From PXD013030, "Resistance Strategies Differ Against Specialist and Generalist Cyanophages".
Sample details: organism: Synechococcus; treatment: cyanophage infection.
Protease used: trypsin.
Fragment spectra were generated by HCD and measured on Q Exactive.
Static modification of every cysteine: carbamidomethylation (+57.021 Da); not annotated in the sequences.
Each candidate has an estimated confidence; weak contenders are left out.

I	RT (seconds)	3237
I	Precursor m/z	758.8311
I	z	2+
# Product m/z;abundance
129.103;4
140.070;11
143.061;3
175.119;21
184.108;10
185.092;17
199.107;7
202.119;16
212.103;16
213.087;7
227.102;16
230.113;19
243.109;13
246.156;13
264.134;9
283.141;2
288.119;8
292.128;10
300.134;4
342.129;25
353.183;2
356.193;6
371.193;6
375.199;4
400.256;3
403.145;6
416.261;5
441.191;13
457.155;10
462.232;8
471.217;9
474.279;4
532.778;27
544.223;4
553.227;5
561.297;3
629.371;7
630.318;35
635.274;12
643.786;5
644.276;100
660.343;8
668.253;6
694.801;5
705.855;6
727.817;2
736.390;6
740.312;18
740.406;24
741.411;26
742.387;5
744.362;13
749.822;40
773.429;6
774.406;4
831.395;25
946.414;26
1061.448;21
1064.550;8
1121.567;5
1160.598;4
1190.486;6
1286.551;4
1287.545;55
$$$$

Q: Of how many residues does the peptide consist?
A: A total of 14 residues.

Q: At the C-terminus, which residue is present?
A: Arginine, i.e. R.

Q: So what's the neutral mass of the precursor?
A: The neutral mass is 1515.648 Da, from (m/z − 1.00728) × 2.

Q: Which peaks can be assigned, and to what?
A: 175.119 = y1 +R; 246.156 = y2 +A; 375.199 = y3 +E; 462.232 = y4 +S; 630.318 = y6 +PA; 744.362 = y7 +N; 831.395 = y8 +S; 946.414 = y9 +N[+0.9840]; 1061.448 = y10 +D; 1190.486 = y11 +E; 1287.545 = y12 +P; 644.276 = y12^2+; 694.801 = y13^2+ +T; 230.113 = b2 +QT; 635.274 = y12-18^2+; 212.103 = b2-18; 213.087 = b2-17; 553.227 = b5-18; 668.253 = b6-18; 202.119 = a2; 749.822 = parent-18^2+; 199.107 = int. TP; 227.102 = int. PE; 283.141 = int. NPA; 288.119 = int. ASE; 342.129 = int. PED; 457.155 = int. PEDN[+0.9840]

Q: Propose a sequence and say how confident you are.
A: QTPEDN[+0.9840]SNPASEAR (99%)

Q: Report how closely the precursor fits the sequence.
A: The calculated value is m/z 758.8291, and the resulting error is +2.6 ppm.

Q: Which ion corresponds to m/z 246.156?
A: It is y2 at m/z 246.156: the last 2 residues (AR), charge 1+.

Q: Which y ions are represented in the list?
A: y1, y2, y3, y4, y6, y7, y8, y9, y10, y11, y12 and y13.

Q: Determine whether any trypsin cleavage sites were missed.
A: No missed cleavages.